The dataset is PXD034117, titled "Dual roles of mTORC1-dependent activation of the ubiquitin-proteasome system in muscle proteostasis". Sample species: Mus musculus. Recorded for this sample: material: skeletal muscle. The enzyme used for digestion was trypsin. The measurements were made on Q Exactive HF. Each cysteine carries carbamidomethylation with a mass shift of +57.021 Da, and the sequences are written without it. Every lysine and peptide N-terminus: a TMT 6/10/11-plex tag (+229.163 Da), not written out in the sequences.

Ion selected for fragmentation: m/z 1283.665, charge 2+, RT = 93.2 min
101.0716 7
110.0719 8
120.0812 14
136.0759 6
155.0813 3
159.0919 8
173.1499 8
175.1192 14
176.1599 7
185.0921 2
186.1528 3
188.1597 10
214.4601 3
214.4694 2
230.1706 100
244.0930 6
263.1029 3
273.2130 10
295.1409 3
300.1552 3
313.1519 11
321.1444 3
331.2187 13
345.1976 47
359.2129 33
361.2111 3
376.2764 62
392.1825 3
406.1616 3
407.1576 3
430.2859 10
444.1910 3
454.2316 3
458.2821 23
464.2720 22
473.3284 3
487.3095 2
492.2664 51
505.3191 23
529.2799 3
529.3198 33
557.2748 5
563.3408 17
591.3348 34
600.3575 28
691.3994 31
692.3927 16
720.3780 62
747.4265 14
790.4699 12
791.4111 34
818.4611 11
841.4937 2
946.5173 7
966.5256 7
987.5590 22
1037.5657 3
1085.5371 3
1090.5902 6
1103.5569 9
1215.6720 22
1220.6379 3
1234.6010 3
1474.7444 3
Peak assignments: [(376.2764, "y1"), (505.3191, "y2"), (691.3994, "y3"), (790.4699, "y4"), (1090.5902, "y6"), (345.1976, "b1"), (492.2664, "b2"), (591.3348, "b3"), (720.3780, "b4"), (791.4111, "b5"), (1103.5569, "b8"), (1234.6010, "b9"), (487.3095, "y2-H2O"), (464.2720, "a2"), (563.3408, "a3"), (185.0921, "int PS"), (244.0930, "int EN"), (295.1409, "int PSQ-H2O"), (300.1552, "int VEA"), (313.1519, "int PSQ"), (444.1910, "int PSQM"), (557.2748, "int PSQML"), (101.0716, "immonium Q"), (120.0812, "immonium F"), (159.0919, "immonium W"), (230.1706, "cleaved tag")]
Hits:
#1 DFVEAPSQMLENWVWEK (99%)
Theoretical neutral mass: 2565.2979 Da; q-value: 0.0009; Protein: Thimet oligopeptidase (Thop1, Q8C1A5); Order not shown by the fragments: P6-Q8, L10-E11, N12-W13
Further peaks fit a co-eluting peptide: EVAAFAQFGSDLDAATQQLLSR (2+, m/z 1284.18): y1 175.1192, b2 458.2821, b3 529.3198, b4 600.3575, b5 747.4265, b6 818.4611, b7 946.5173, y9 987.5590, y11 1215.6720, y14 1474.7444